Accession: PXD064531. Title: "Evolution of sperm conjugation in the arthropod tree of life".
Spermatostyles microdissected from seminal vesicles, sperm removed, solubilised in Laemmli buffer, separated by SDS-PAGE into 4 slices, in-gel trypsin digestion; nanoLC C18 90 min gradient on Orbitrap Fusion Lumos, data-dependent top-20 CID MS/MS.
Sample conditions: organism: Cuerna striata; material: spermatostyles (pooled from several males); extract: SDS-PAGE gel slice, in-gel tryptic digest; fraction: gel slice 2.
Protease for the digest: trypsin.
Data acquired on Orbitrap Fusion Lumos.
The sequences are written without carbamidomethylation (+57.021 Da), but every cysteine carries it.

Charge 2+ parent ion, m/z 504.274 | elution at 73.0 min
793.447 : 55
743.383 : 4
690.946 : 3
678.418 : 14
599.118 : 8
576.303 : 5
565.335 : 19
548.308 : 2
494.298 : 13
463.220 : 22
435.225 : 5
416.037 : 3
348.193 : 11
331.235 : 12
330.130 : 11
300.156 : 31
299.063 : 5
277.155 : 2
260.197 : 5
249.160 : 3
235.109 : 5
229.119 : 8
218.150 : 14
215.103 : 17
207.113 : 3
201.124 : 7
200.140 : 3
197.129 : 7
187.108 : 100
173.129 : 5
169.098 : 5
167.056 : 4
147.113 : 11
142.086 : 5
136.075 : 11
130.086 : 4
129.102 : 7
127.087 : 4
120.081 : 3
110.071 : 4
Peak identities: 147.113: y(1) +K | 218.150: y(2) +A | 331.235: y(3) +I | 494.298: y(4) +Y | 565.335: y(5) +A | 678.418: y(6) +L | 793.447: y(7) +D | 215.103: b(2) +DV | 330.130: b(3) +D | 129.102: y(1)-H2O | 130.086: y(1)-NH3 | 200.140: y(2)-H2O | 201.124: y(2)-NH3 | 548.308: y(5)-NH3 | 187.108: a(2) | 207.113: AY-CO internal | 229.119: DL internal | 235.109: AY internal | 249.160: YI-CO internal | 277.155: YI internal | 300.156: DLA internal | 348.193: LAY internal | 463.220: DLAY internal | 136.075: imm(Y)
Proposed peptide: DVDLAYIAK (99%)
PTMs: none | Formula: C46H74N10O15 | Calculated mass: 1006.5335 Da | Intensity explained: 84% | Bond coverage: 7 of 8 | Observed mass: 1006.533 Da | Residues whose order the peaks leave open: D1-V2